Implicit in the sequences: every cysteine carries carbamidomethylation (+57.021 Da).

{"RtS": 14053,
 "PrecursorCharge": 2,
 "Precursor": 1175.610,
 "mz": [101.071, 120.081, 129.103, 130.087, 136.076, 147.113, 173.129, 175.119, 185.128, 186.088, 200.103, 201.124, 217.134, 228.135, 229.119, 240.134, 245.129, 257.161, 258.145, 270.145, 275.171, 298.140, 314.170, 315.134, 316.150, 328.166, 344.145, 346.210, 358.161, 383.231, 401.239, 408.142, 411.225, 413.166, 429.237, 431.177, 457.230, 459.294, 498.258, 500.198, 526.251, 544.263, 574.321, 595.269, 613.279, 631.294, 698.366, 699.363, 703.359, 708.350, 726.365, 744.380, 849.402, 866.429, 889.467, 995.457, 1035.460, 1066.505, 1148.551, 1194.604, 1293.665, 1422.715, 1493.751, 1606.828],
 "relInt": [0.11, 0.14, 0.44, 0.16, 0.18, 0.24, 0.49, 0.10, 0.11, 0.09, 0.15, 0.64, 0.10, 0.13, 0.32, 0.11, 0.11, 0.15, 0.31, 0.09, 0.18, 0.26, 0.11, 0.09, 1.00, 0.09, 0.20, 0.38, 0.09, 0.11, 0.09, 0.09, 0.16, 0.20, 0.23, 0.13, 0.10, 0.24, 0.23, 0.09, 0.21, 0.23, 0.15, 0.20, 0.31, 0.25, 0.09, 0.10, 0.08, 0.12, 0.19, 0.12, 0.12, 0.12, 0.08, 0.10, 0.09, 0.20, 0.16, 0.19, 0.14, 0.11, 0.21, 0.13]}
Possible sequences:
1) SLDLDSIIAEVKAQ(+0.98)YEDIAQK, firm, 99%
Mods: deamidation on Q14 | Share of listed intensity explained: 78% | Bonds covered: 18 of 20 | Taxon: Homo sapiens | Measured neutral mass: 2349.205 Da | Stretches of unproven order: S1-L2, A13-Q14
Labelled peaks: imm(Q) at 101.07; y1-H2O at 129.10; y1-NH3 at 130.09; imm(Y) at 136.08; y1 at 147.11; a2 at 173.13; int. IA at 185.13; int. AQ at 200.10; b2 at 201.12; int. LD at 229.12; y2-H2O at 257.16; y2-NH3 at 258.15; y2 at 275.17; b3-H2O at 298.14; int. IAE at 314.17; b3 at 316.15; int. DLD at 344.15; y3 at 346.21; int. EDI at 358.16; a4 at 401.24; int. YED at 408.14; b4-H2O at 411.23; b4 at 429.24; int. DLDS at 431.18; int. LDLD at 457.23; y4 at 459.29; b5-H2O at 526.25; b5 at 544.26; y5 at 574.32; b6-H2O at 613.28; b6 at 631.29; y6 at 703.36; b7-H2O at 726.37; b7 at 744.38; y7-NH3 at 849.40; y7 at 866.43; y9 at 1066.51; y10 at 1194.60; y11 at 1293.67; y12 at 1422.72; y13 at 1493.75; y14 at 1606.83

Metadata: Biological source: Homo sapiens. The sample: material: peripheral blood mononuclear cells; treatment: untreated control; extract: nuclear proteins; method: Q Exactive LC-MS/MS. Protein cleavage by trypsin. Peptide fragmentation: HCD.